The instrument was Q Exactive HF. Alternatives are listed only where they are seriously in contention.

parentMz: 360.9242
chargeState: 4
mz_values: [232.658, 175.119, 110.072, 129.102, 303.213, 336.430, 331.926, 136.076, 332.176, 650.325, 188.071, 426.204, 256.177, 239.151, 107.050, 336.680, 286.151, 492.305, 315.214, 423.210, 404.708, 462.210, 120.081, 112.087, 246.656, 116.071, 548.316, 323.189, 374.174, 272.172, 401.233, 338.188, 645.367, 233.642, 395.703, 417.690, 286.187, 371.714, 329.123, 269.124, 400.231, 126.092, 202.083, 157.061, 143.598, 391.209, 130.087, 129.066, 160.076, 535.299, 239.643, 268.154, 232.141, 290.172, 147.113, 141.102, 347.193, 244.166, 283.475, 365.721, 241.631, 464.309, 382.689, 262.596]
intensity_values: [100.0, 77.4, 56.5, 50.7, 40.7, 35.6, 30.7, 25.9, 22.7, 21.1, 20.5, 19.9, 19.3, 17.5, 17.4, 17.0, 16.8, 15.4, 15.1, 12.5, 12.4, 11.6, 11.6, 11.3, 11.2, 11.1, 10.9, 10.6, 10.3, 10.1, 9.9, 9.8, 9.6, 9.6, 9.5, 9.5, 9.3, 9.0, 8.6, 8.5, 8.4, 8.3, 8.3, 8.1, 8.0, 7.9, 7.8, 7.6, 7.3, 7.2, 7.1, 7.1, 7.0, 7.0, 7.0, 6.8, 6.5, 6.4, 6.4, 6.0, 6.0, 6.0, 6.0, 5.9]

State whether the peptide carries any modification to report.
Yes: phosphorylation on S8.

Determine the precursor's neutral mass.
1439.668 Da, the result of (m/z minus 1.00728) times 4.

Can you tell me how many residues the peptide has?
11 residues.

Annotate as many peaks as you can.
y1 +R 175.12
y2 +K 303.21
y3^2+ +Y 233.64
b2 +VR 256.18
b4 +VH 492.31
b4^2+ 246.66
b5^2+ +S 290.17
b6^2+ +N 347.19
b7^2+ +D 404.71
y2-NH3 286.19
y2-NH3^2+ 143.60
y4-H3PO4 535.30
y4-H3PO4^2+ 268.15
y5-H3PO4 650.33
y6-H3PO4^2+ 382.69
y7-H3PO4^2+ 426.20
b2-NH3 239.15
b2-NH3^2+ 120.08
b6-H2O^2+ 338.19
b7-H2O^2+ 395.70
a4 464.31
p-H3PO4^4+ 336.43
internal SN 202.08
immonium H 110.07
immonium R-NH3 112.09
immonium Y 136.08
p-H3PO4^4+ 13C 336.68

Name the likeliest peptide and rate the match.
VRVHSNDS(ph)YKR (99%)